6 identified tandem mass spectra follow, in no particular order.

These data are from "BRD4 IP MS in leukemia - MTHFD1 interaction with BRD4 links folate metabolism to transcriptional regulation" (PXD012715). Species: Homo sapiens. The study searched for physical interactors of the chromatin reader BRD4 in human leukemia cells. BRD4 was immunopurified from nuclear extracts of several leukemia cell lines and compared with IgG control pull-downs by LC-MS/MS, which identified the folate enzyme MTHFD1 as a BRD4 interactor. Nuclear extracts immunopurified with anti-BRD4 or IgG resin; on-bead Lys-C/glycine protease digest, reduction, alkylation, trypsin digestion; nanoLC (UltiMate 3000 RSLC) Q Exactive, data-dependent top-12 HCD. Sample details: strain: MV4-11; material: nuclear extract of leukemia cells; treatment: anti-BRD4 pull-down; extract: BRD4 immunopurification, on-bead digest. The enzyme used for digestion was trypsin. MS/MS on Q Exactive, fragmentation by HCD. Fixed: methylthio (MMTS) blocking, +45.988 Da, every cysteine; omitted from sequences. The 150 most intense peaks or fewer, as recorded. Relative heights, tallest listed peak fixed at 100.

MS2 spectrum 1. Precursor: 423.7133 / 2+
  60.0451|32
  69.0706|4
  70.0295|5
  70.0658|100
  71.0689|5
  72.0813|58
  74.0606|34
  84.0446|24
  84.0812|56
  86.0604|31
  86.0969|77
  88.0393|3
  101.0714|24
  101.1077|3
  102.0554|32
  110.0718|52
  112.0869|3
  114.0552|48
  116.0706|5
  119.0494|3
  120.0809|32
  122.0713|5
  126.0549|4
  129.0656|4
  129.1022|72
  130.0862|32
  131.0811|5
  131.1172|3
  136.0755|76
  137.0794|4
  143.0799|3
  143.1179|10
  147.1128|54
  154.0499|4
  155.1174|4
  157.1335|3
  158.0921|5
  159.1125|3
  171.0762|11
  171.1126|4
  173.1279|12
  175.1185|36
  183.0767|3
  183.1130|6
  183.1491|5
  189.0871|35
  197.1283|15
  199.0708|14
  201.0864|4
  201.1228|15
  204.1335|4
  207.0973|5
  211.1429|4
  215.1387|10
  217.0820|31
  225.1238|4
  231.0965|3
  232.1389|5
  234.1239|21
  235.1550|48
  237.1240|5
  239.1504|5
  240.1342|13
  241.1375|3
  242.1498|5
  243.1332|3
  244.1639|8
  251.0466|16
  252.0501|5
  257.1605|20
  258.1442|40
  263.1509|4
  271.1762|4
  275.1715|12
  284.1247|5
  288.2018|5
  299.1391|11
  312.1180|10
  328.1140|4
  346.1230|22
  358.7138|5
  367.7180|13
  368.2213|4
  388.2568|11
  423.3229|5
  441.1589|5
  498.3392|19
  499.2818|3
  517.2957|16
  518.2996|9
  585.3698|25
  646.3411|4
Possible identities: {"(ac)-ASEELQK": "secure, 98%"}
PTMs: acetylation on the N-terminus
Calculated mass: 845.4131 Da
Bond coverage: 6 of 6
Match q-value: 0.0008
From protein: Calcyclin-binding protein (CACYBP, Q9HB71)
Residues: 2-8
Organism: Homo sapiens
Stretches of unproven order: none
Assigned peaks:
m/z 147.11: y1
m/z 275.17: y2
m/z 388.26: y3
m/z 517.30: y4
m/z 646.34: y5
m/z 114.06: b1
m/z 201.09: b2
m/z 129.10: y1-H2O
m/z 130.09: y1-NH3
m/z 257.16: y2-H2O
m/z 258.14: y2-NH3
m/z 183.08: b2-H2O
m/z 312.12: b3-H2O
m/z 441.16: b4-H2O
m/z 86.06: a1
m/z 328.11: internal SEE-H2O
m/z 346.12: internal SEE
m/z 60.05: immonium S
m/z 84.04: immonium E-H2O
m/z 84.08: immonium K-NH3
m/z 86.10: immonium L/I
m/z 101.07: immonium Q
m/z 101.11: immonium K
m/z 102.06: immonium E
m/z 518.30: y4 13C

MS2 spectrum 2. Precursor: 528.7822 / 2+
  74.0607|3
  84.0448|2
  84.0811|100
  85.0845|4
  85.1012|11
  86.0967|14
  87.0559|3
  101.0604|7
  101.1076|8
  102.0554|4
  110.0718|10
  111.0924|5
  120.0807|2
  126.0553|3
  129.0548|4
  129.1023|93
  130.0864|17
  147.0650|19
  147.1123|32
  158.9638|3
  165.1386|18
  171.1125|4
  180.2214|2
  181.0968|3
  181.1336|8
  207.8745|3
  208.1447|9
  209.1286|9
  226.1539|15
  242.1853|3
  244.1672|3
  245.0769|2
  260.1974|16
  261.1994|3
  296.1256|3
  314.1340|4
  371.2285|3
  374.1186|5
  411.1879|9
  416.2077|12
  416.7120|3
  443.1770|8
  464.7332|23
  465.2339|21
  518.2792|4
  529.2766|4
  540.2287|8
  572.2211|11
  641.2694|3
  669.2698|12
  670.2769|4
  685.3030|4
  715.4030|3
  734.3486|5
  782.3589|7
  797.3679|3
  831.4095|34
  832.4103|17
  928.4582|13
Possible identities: {"KPPTDEELK": "secure, 99%"}
PTMs: none
Calculated mass: 1055.5499 Da
Bond coverage: 6 of 8
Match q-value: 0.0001
From protein: Protein DEK (DEK, P35659)
Residues: 318-326
Organism: Homo sapiens
Stretches of unproven order: T4-D5
Assigned peaks:
m/z 147.11: y1
m/z 260.20: y2
m/z 518.28: y4
m/z 734.35: y6
m/z 831.41: y7
m/z 416.21: y7++
m/z 928.46: y8
m/z 464.73: y8++
m/z 226.15: b2
m/z 797.37: b7
m/z 129.10: y1-H2O
m/z 130.09: y1-NH3
m/z 242.19: y2-H2O
m/z 371.23: y3-H2O
m/z 208.14: b2-H2O
m/z 209.13: b2-NH3
m/z 101.11: a1
m/z 296.13: internal PTD-H2O
m/z 314.13: internal PTD
m/z 374.12: internal DEE
m/z 411.19: internal PPTD
m/z 443.18: internal PTDE
m/z 540.23: internal PPTDE
m/z 572.22: internal PTDEE
m/z 669.27: internal PPTDEE
m/z 685.30: internal PTDEEL
m/z 74.06: immonium T
m/z 84.04: immonium E-H2O
m/z 84.08: immonium K-NH3
m/z 86.10: immonium L/I
m/z 102.06: immonium E
m/z 85.08: immonium K-NH3 13C
m/z 261.20: y2 13C
m/z 416.71: y7++ 13C
m/z 465.23: y8++ 13C
m/z 670.28: internal PPTDEE 13C
m/z 832.41: y7 13C

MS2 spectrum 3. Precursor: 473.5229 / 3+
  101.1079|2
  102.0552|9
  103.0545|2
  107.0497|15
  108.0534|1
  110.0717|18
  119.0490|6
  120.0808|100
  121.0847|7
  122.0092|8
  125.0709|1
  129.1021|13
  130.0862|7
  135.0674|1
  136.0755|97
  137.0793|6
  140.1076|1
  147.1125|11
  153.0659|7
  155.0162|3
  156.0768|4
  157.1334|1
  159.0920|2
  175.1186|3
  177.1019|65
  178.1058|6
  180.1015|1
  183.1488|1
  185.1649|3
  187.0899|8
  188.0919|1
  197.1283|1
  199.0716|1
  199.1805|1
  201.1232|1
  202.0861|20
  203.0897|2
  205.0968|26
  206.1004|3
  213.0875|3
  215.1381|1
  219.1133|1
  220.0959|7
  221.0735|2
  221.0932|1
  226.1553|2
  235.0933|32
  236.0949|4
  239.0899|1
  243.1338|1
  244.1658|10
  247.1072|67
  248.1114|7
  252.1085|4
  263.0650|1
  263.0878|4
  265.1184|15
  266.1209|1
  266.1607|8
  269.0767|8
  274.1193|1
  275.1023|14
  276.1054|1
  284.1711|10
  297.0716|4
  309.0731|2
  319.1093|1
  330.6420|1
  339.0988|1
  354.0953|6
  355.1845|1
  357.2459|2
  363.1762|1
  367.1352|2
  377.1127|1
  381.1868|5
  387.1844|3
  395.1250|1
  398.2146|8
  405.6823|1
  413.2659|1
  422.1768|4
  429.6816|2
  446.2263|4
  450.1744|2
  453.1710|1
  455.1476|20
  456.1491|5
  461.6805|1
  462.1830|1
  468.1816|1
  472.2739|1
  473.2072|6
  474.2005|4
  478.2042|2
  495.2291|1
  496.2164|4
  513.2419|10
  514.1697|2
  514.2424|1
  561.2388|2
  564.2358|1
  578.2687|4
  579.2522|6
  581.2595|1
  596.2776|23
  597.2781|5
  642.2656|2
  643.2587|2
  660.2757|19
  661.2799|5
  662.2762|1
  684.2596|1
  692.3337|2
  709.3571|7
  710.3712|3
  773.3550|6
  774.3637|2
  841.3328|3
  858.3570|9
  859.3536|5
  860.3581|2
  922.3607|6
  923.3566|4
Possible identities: {"EYGFCIM(ox)DNHK": "secure, 99%"}
PTMs: oxidation on M7
Calculated mass: 1417.5465 Da
Bond coverage: 7 of 10
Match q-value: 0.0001
From protein: DNA topoisomerase 1 (TOP1, P11387)
Residues: 337-347
Organism: Homo sapiens
Stretches of unproven order: E1-F4
Assigned peaks:
m/z 147.11: y1
m/z 284.17: y2
m/z 398.21: y3
m/z 513.24: y4
m/z 660.28: y5
m/z 330.64: y5++
m/z 773.36: y6
m/z 387.18: y6++
m/z 922.36: y7
m/z 461.68: y7++
m/z 129.10: y1-H2O
m/z 130.09: y1-NH3
m/z 266.16: y2-H2O
m/z 381.19: y3-NH3
m/z 495.23: y4-H2O
m/z 496.22: y4-NH3
m/z 596.28: y5-CH4SO
m/z 642.27: y5-H2O
m/z 709.36: y6-CH4SO
m/z 355.18: y6-CH4SO++
m/z 858.36: y7-CH4SO
m/z 429.68: y7-CH4SO++
m/z 453.17: y7-NH3++
m/z 275.10: b2-H2O
m/z 102.06: a1
m/z 265.12: a2
m/z 177.10: internal GF-CO
m/z 205.10: internal GF
m/z 221.09: internal YG
m/z 235.09: internal CI-CO
m/z 252.11: internal NH
m/z 263.09: internal CI
m/z 269.08: internal FC-CO
m/z 297.07: internal FC
m/z 354.10: internal GFC
m/z 367.14: internal DNH
m/z 377.11: internal M(ox)DN
m/z 514.17: internal M(ox)DNH
m/z 101.11: immonium K
m/z 110.07: immonium H
m/z 120.08: immonium F
m/z 136.08: immonium Y
m/z 121.08: immonium F 13C
m/z 137.08: immonium Y 13C
m/z 178.11: internal GF-CO 13C
m/z 206.10: internal GF 13C
m/z 236.09: internal CI-CO 13C
m/z 266.12: a2 13C
m/z 276.11: b2-H2O 13C
m/z 462.18: y7++ 13C
m/z 514.24: y4 13C
m/z 597.28: y5-CH4SO 13C
m/z 661.28: y5 13C
m/z 774.36: y6 13C
m/z 859.35: y7-CH4SO 13C
m/z 860.36: y7-CH4SO 13C2
m/z 923.36: y7 13C

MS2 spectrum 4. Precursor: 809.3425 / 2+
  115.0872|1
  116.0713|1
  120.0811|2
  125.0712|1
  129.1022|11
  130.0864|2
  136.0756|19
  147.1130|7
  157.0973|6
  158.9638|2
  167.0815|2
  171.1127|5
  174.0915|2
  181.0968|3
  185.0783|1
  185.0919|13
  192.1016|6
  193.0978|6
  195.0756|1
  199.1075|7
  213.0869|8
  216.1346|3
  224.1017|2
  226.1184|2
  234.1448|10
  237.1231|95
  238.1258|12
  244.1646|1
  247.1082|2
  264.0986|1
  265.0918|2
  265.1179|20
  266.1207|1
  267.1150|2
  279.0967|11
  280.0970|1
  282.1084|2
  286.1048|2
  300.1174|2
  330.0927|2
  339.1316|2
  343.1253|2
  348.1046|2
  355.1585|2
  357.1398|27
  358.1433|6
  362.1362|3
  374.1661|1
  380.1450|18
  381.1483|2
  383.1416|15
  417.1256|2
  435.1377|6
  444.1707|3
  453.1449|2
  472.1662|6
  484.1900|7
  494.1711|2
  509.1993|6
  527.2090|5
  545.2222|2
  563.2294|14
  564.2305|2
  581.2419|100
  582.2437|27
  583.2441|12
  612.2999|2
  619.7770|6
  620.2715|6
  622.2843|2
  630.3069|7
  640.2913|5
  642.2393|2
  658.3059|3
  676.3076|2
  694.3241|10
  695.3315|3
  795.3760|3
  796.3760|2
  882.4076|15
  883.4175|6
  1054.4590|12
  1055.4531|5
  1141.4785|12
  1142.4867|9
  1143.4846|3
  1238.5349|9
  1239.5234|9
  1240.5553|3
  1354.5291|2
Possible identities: {"TYDPSGDSTLPTCSK": "secure, 99%"}
PTMs: only the fixed ones
Calculated mass: 1616.6698 Da
Bond coverage: 12 of 14
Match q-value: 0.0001
From protein: Nucleolar protein 58 (NOP58, Q9Y2X3)
Residues: 427-441
Organism: Homo sapiens
Stretches of unproven order: T1-Y2, G6-D7
Assigned peaks:
m/z 147.11: y1
m/z 234.14: y2
m/z 383.14: y3
m/z 484.19: y4
m/z 581.24: y5
m/z 694.32: y6
m/z 795.38: y7
m/z 882.41: y8
m/z 1054.46: y10
m/z 1141.48: y11
m/z 1238.53: y12
m/z 619.78: y12++
m/z 265.12: b2
m/z 380.15: b3
m/z 129.10: y1-H2O
m/z 130.09: y1-NH3
m/z 216.13: y2-H2O
m/z 563.23: y5-H2O
m/z 676.31: y6-H2O
m/z 247.11: b2-H2O
m/z 362.14: b3-H2O
m/z 237.12: a2
m/z 157.10: internal PS-CO
m/z 167.08: internal PS-H2O
m/z 171.11: internal PT-CO
m/z 181.10: internal PT-H2O
m/z 185.09: internal PS
m/z 199.11: internal PT
m/z 213.09: internal DP
m/z 279.10: internal YD
m/z 282.11: internal DPS-H2O
m/z 300.12: internal DPS
m/z 330.09: internal PTC-H2O
m/z 348.10: internal PTC
m/z 357.14: internal DPSG
m/z 435.14: internal PTCS
m/z 444.17: internal PSGDS
m/z 545.22: internal PSGDST
m/z 136.08: immonium Y
m/z 238.13: a2 13C
m/z 266.12: b2 13C
m/z 280.10: internal YD 13C
m/z 358.14: internal DPSG 13C
m/z 381.15: b3 13C
m/z 564.23: y5-H2O 13C
m/z 582.24: y5 13C
m/z 583.24: y5 13C2
m/z 695.33: y6 13C
m/z 796.38: y7 13C
m/z 883.42: y8 13C
m/z 1055.45: y10 13C
m/z 1142.49: y11 13C
m/z 1143.48: y11 13C2

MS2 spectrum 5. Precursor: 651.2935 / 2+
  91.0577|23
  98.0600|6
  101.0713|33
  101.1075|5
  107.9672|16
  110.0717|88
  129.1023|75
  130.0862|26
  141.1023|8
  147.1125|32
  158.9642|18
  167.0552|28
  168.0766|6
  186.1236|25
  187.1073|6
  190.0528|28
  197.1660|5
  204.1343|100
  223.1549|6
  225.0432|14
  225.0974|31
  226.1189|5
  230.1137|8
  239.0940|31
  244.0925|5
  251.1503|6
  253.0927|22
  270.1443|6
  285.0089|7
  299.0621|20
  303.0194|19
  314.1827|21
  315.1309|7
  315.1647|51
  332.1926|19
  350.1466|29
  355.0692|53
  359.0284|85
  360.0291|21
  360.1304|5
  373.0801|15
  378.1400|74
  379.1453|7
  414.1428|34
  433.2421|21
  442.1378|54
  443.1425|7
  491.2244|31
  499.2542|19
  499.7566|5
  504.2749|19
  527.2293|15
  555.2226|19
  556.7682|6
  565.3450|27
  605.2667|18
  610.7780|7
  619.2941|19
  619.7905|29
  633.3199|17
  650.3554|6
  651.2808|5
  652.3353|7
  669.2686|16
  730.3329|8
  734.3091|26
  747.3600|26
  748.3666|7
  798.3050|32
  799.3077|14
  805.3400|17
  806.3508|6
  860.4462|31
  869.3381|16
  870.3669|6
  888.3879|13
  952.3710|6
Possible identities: {"(ac)-M(ox)DHLNEATQGK": "secure, 99%"}
PTMs: acetylation on the N-terminus and oxidation on M1
Calculated mass: 1300.5718 Da
Bond coverage: 10 of 10
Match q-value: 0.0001
From protein: DNA-binding protein SATB1 (SATB1, Q01826)
Residues: 1-11
Organism: Homo sapiens
Stretches of unproven order: none
Assigned peaks:
m/z 147.11: y1
m/z 204.13: y2
m/z 332.19: y3
m/z 433.24: y4
m/z 504.27: y5
m/z 633.32: y6
m/z 747.36: y7
m/z 860.45: y8
m/z 499.25: y9++
m/z 556.77: y10++
m/z 190.05: b1
m/z 442.14: b3
m/z 555.22: b4
m/z 669.27: b5
m/z 798.31: b6
m/z 869.34: b7
m/z 129.10: y1-H2O
m/z 130.09: y1-NH3
m/z 186.12: y2-H2O
m/z 187.11: y2-NH3
m/z 314.18: y3-H2O
m/z 315.16: y3-NH3
m/z 730.33: y7-NH3
m/z 378.14: b3-CH4SO
m/z 491.22: b4-CH4SO
m/z 605.27: b5-CH4SO
m/z 734.31: b6-CH4SO
m/z 805.34: b7-CH4SO
m/z 952.37: b8-H2O
m/z 414.14: a3
m/z 527.23: a4
m/z 619.29: precursor-CH4SO++
m/z 223.15: internal HL-CO
m/z 225.10: internal DH-CO
m/z 230.11: internal TQ
m/z 244.09: internal NE
m/z 251.15: internal HL
m/z 253.09: internal DH
m/z 315.13: internal NEA
m/z 101.07: immonium Q
m/z 101.11: immonium K
m/z 110.07: immonium H
m/z 379.15: b3-CH4SO 13C
m/z 443.14: b3 13C
m/z 499.76: y9++ 13C
m/z 748.37: y7 13C
m/z 799.31: b6 13C
m/z 806.35: b7-CH4SO 13C

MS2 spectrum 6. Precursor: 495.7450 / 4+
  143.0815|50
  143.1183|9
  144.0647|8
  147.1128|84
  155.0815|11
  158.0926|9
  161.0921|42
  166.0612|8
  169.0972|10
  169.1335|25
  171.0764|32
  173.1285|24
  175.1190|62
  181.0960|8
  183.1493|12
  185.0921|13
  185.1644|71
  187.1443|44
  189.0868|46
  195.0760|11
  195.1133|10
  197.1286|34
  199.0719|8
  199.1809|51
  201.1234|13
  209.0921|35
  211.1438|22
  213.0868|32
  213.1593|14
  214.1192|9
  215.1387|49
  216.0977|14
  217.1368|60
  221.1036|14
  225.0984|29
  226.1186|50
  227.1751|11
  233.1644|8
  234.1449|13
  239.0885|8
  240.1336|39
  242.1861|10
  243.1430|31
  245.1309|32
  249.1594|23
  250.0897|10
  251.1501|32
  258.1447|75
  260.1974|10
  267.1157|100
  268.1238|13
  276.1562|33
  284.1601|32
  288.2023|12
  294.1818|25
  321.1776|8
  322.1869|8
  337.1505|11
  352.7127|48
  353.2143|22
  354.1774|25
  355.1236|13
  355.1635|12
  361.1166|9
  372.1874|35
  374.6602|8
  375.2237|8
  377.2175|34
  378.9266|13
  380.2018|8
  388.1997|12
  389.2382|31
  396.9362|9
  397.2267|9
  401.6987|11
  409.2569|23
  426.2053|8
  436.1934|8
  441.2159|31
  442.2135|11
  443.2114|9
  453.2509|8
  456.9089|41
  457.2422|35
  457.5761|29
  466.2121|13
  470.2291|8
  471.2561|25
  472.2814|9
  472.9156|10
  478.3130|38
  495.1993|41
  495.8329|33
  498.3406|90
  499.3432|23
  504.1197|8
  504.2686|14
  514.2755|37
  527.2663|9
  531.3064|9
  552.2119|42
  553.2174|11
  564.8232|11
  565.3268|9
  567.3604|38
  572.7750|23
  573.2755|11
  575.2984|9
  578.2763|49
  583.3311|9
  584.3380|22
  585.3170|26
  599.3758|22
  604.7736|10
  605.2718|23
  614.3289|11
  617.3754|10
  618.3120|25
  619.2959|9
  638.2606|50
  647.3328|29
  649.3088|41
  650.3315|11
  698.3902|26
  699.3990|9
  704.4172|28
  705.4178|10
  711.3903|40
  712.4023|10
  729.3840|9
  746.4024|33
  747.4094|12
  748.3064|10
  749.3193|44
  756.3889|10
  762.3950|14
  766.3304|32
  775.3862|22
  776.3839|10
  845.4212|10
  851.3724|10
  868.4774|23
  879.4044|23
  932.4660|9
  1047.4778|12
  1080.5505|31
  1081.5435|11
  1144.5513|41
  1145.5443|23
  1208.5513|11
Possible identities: {"STLVNKEPDSM(ox)LAHM(ox)FK": "probable, 90%"}
PTMs: oxidation on M11 and oxidation on M15
Calculated mass: 1978.9492 Da
Bond coverage: 9 of 16
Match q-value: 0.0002
From protein: BTB/POZ domain-containing protein KCTD9 (KCTD9, Q7L273)
Residues: 105-121
Organism: Homo sapiens
Stretches of unproven order: S1-T2, L3-K6, P8-M11
Assigned peaks:
m/z 147.11: y1
m/z 294.18: y2
m/z 441.22: y3
m/z 578.28: y4
m/z 649.31: y5
m/z 762.40: y6
m/z 1208.55: y10
m/z 604.77: y10++
m/z 189.09: b2
m/z 322.19: b6++
m/z 377.22: y3-CH4SO
m/z 514.28: y4-CH4SO
m/z 585.32: y5-CH4SO
m/z 932.47: y8-CH4SO
m/z 1144.55: y10-CH4SO
m/z 572.78: y10-CH4SO++
m/z 171.08: b2-H2O
m/z 284.16: b3-H2O
m/z 527.27: b10-H2O++
m/z 161.09: a2
m/z 573.28: y10-CH4SO++ 13C